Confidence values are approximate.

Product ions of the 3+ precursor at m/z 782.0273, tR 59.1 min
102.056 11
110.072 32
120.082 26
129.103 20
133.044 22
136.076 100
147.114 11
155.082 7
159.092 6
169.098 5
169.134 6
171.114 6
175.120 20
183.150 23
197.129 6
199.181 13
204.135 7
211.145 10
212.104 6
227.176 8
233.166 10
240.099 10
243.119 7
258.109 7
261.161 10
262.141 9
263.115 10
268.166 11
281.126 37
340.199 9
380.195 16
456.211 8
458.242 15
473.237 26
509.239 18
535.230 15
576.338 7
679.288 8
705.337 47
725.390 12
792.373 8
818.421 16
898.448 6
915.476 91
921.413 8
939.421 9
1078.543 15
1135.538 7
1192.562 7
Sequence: IFSGC[Carbamidomethyl]NIENAC[Carbamidomethyl]YPLGIC[Carbamidomethyl]AER
ID confidence: 99%
Other contenders: none
Mods: carbamidomethylation on C5, carbamidomethylation on C11 and carbamidomethylation on C17; Monoisotopic mass: 2343.0446 Da; Error: +6.6 ppm; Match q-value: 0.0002; Observed mass: 2343.060 Da; Residues whose order the peaks leave open: I1-F2, S3-N6, N9-C11, G15-I16, C17-E19
Marked peaks: imm Y = 136.076, y8 = 915.476, y6 = 705.337, imm F = 120.082, PL-CO internal = 183.150, imm C(cam) = 133.044, y1 = 175.120, y7 = 818.421, y8^2 = 458.242, y9 = 1078.543, y4 = 535.230, imm E = 102.056, PLG internal = 268.166, b2 = 261.161, a2 = 233.166, PL internal = 211.145, b6 = 679.288, b8 = 921.413, b7 = 792.373, y8-NH3 = 898.448, LG internal = 171.114

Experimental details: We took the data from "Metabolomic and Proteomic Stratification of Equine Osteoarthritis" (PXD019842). Sample origin: Equus caballus. Conditions of this sample: material: synovial fluid; extract: ProteoMiner depleted. Digestion of the proteins employed trypsin. The data come from Q Exactive.